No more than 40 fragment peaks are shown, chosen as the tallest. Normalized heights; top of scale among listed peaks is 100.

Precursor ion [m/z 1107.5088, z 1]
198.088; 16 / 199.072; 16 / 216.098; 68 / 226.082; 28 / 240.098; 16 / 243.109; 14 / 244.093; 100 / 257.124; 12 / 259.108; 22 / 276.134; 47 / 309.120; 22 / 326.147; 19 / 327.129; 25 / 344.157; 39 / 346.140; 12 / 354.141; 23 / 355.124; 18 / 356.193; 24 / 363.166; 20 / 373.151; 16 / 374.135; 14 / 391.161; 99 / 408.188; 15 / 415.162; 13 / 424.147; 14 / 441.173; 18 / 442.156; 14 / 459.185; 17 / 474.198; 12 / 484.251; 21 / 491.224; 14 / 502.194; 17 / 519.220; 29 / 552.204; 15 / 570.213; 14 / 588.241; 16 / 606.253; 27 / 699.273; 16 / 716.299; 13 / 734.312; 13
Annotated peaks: {"244.093": "b2", "391.161": "b3", "519.220": "b4", "606.253": "b5", "734.312": "b6", "356.193": "y3-H2O", "484.251": "y4-H2O", "502.194": "b4-NH3", "588.241": "b5-H2O", "716.299": "b6-H2O", "216.098": "a2", "363.166": "a3", "491.224": "a4", "243.109": "int QN", "257.124": "int QQ", "276.134": "int FQ", "326.147": "int QSQ-H2O", "344.157": "int QSQ"}
Interpretation: NEFQSQQNI [0.99]
Modified residues: none; Molecular formula: C46H70N14O18; Bond coverage: 5 of 8; Protein: Zinc finger protein 638 (ZNF638, Q14966); Position in protein: 240-248

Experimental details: Sample origin: Homo sapiens. Sample preparation did not include digestion with a protease. Spectra from Orbitrap Fusion.